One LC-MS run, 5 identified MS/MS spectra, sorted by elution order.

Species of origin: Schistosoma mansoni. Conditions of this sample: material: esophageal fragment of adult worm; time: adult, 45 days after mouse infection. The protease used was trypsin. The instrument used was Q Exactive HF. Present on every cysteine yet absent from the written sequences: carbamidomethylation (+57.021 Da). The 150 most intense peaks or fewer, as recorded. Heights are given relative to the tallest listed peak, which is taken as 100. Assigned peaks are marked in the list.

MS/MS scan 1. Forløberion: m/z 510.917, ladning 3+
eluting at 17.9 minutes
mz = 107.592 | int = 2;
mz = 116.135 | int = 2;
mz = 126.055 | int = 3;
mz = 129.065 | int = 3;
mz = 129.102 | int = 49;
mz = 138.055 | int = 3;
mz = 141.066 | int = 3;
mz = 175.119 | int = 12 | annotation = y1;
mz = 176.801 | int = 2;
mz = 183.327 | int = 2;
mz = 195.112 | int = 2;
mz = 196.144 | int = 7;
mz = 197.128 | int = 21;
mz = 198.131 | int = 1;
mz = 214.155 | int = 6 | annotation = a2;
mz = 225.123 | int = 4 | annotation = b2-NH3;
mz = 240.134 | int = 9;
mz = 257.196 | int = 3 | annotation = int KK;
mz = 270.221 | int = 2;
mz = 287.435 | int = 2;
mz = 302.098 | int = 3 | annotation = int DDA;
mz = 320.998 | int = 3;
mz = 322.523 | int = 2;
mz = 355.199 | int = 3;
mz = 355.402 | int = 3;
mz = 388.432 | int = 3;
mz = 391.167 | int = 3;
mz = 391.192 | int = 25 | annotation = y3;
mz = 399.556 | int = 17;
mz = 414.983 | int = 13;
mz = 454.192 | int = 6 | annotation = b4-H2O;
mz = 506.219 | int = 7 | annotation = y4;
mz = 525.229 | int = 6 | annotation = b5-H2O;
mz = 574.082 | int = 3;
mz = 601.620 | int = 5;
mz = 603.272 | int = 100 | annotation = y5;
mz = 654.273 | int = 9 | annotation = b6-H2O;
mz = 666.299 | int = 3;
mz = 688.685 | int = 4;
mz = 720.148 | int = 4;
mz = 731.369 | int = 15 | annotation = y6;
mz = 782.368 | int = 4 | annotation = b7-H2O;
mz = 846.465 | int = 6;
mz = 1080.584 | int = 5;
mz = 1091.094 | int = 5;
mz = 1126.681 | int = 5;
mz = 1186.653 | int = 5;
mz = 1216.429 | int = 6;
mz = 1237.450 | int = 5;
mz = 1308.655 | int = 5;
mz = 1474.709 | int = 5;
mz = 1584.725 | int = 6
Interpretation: QLDDAEKKPDSER
Reliability: good
Competing matches: none close
Modified residues: none
Chemical formula: C62H103N19O26
Bond coverage: 5 of 12
Precursor neutral mass: 1529.729 Da

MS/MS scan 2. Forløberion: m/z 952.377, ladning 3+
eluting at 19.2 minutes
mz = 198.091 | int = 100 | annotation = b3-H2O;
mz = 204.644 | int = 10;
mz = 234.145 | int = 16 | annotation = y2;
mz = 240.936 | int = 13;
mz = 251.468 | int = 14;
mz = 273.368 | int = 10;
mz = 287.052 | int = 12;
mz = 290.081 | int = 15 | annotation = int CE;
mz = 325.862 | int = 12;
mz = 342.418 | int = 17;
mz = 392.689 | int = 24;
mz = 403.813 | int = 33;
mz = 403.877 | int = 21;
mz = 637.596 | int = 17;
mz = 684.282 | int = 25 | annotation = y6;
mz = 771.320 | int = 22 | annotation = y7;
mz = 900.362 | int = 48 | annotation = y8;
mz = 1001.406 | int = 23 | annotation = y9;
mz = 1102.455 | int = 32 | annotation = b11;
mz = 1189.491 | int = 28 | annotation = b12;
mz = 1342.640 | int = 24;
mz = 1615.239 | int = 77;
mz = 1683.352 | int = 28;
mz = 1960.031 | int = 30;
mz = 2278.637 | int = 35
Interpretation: SGAGDKNQCSPSTSCESTTESSDM[+15.9949]TSK
Reliability: good
Competing matches: none close
Modified residues: oxidation on M24
Chemical formula: C106H175N33O53S3
Bond coverage: 7 of 26
Precursor neutral mass: 2854.109 Da

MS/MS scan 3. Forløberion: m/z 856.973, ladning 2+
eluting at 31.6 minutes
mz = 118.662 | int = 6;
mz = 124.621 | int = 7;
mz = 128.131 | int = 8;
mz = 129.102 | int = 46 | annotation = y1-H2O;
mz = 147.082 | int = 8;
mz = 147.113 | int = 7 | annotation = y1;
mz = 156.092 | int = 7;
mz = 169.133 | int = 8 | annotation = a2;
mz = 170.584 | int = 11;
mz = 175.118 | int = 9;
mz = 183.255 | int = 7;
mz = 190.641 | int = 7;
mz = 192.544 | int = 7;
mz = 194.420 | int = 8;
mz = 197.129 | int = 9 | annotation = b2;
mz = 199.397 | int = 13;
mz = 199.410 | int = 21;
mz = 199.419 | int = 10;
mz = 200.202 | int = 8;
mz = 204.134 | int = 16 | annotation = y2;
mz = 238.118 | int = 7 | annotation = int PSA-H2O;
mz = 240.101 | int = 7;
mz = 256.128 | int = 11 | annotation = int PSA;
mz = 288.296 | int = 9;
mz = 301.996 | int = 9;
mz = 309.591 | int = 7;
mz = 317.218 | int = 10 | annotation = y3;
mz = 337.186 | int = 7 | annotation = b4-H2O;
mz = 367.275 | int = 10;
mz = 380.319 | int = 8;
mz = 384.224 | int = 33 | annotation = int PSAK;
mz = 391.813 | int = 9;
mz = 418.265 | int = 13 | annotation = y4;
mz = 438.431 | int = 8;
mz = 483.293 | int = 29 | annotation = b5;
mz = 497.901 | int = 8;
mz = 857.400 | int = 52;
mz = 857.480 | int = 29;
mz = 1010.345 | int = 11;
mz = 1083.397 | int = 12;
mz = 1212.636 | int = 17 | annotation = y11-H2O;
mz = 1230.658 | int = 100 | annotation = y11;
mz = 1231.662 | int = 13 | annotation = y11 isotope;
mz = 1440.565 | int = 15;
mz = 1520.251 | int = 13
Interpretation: VPSAKPIKEESETIGK
Reliability: good
Competing matches: none close
Modified residues: none
Chemical formula: C75H129N19O26
Bond coverage: 6 of 15
Precursor neutral mass: 1711.931 Da

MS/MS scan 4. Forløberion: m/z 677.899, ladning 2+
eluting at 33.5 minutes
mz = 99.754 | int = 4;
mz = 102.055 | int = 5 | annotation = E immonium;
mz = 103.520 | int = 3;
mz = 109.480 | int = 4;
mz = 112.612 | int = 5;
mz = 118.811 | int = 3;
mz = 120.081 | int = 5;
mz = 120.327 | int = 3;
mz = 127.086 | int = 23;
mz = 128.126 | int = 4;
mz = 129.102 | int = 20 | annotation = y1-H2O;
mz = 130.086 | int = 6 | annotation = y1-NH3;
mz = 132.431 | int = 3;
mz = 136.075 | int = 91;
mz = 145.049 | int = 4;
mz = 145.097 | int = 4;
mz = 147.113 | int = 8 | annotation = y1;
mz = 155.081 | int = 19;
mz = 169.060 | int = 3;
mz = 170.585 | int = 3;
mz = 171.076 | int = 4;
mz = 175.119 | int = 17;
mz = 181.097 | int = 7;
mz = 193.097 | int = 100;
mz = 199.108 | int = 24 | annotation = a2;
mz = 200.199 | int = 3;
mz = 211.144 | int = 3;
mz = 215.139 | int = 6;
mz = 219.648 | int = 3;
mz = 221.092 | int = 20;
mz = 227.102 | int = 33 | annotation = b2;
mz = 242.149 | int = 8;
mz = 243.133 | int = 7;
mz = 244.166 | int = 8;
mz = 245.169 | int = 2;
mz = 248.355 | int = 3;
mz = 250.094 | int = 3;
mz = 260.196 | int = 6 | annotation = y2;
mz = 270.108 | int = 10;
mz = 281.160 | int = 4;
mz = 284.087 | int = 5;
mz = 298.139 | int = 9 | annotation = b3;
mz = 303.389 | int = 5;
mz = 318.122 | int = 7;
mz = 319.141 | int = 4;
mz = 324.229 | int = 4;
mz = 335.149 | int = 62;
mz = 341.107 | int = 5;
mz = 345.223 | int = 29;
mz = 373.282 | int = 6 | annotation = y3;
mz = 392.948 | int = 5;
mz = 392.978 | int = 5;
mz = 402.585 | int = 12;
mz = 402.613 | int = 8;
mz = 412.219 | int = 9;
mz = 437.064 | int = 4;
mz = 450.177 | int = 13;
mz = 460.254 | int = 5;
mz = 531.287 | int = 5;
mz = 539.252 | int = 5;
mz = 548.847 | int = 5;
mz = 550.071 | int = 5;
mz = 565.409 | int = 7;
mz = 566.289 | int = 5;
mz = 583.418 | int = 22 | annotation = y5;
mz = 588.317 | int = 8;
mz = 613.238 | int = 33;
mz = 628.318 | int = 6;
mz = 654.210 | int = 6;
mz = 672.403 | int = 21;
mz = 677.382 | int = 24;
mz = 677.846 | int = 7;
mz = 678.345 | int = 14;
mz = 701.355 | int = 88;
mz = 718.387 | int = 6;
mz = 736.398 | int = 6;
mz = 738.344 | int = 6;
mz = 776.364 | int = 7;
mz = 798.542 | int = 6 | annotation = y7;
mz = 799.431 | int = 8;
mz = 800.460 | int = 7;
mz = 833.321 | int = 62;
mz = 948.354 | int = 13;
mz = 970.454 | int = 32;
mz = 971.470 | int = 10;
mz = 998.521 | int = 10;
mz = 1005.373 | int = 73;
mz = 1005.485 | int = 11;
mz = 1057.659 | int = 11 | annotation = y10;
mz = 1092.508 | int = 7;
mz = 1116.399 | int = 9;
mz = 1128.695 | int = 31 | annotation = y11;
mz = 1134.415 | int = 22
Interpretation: PEASATSKPLLLK
Reliability: good
Competing matches: none close
Modified residues: none
Chemical formula: C61H107N15O19
Bond coverage: 7 of 12
Precursor neutral mass: 1353.783 Da
Probable co-eluting peptide: GYEGDGYYDCR/2 at m/z 677.75, with y1 (175.12), b2 (221.09), y2 (335.15), y3 (450.18), y4 (613.24), y6 (833.32), y7 (948.35), y8 (1005.37), y9 (1134.42)

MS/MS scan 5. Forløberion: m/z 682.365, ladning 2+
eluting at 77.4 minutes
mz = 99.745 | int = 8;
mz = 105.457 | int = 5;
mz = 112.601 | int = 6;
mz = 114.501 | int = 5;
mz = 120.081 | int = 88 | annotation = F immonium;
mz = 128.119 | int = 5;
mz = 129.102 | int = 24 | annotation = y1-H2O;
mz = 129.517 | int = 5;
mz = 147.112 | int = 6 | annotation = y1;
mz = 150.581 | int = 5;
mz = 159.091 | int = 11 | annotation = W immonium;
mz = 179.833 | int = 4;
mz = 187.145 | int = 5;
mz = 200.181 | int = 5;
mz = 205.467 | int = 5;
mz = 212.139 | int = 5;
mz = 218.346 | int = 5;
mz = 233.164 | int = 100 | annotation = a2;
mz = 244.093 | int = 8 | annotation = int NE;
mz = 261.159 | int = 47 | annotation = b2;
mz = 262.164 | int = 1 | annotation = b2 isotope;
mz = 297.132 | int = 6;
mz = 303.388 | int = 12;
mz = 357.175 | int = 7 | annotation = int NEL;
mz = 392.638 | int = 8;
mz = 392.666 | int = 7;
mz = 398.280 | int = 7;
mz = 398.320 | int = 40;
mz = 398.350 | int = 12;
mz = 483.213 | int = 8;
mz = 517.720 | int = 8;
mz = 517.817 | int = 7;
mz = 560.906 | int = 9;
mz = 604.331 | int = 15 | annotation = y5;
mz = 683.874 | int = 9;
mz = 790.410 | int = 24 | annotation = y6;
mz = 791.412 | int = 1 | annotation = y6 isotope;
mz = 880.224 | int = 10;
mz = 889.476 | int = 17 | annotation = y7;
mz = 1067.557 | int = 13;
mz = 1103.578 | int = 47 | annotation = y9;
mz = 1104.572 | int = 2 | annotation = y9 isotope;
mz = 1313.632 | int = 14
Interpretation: FIVDVWNELTK
Reliability: firm
Competing matches: none close
Modified residues: none
Chemical formula: C65H98N14O18
Bond coverage: 5 of 10
Precursor neutral mass: 1362.715 Da